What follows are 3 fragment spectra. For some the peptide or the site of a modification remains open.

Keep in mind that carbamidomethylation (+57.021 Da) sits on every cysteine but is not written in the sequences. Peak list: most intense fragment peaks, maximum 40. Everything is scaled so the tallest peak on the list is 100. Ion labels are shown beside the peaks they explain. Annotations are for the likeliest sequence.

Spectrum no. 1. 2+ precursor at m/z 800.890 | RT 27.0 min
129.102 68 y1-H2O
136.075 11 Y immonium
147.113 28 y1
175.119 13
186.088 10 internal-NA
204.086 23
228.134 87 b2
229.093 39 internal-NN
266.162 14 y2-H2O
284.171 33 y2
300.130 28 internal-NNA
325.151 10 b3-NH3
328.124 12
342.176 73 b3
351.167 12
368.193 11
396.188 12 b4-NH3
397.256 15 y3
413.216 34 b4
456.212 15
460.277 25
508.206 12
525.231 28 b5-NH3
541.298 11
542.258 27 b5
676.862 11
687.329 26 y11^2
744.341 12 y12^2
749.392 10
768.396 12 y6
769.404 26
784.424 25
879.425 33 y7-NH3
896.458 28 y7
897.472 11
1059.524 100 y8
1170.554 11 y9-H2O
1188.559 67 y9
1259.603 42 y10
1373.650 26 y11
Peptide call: LNNAEYQNQELHK (prob. 0.99)
Formula: C68H105N21O24
Calculated mass: 1599.7641 Da
From protein: Uncharacterized protein (GL50803_00112112, A8BPL1)
Protein positions: 967-979
Residues whose order the peaks leave open: N8-E10

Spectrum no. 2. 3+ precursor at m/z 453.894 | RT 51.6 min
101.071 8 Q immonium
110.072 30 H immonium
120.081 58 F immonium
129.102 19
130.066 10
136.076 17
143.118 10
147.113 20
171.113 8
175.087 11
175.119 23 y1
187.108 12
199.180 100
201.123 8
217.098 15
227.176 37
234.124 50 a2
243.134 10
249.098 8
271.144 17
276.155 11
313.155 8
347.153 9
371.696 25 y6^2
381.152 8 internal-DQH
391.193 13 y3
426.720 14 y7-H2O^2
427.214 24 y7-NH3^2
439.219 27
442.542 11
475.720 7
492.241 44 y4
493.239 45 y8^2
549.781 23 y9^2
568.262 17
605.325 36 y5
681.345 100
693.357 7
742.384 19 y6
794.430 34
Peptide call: NFLDQHLTSER (prob. 0.99)
Formula: C58H90N18O20
Calculated mass: 1358.6579 Da
From protein: Uncharacterized protein (GL50803_00112112, A8BPL1)
Protein positions: 337-347
Residues whose order the peaks leave open: N1-F2, D4-Q5, S9-E10
Looks chimeric with: LLIEYEK, charge 2, m/z 454.26; its peaks: y1 = 147.113; b2 = 227.176; y2 = 276.155; y3 = 439.219; y4 = 568.262; y5 = 681.345; y6 = 794.430

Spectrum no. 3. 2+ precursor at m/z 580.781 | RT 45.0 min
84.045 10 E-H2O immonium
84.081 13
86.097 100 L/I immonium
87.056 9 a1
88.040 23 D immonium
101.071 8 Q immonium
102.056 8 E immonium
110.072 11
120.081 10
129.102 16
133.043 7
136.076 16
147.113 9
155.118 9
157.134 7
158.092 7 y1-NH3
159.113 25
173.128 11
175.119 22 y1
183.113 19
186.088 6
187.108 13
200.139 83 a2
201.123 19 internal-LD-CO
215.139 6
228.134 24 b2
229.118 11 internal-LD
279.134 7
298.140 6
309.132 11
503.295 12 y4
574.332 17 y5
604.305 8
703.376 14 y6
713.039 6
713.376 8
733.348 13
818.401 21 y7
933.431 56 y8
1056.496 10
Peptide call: NLDDEASQLR (prob. 0.65) or NIDDEASQLR (prob. 0.35)

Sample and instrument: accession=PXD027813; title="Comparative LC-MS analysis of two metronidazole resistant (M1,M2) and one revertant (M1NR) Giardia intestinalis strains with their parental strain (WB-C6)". Taxonomy: Giardia lamblia ATCC 50803. Proteomic comparison of two UV-mutagenesis-derived, in vitro selected metronidazole-resistant Giardia intestinalis lines (M1, M2) and a spontaneous sensitive revertant (M1NR) with their parental line WB-C6, to find changes underlying metronidazole resistance. Four replicates per line were grown without metronidazole; M1 was also grown with 20 µM metronidazole. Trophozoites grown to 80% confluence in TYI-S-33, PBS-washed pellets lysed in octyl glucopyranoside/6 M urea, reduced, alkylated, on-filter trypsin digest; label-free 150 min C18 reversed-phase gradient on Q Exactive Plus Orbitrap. Sample conditions: material: trophozoite cells; medium: TYI-S-33; strain: WB-C6; genotype: parental, metronidazole sensitive. The protease here was trypsin. Measured on Q Exactive Plus (HCD).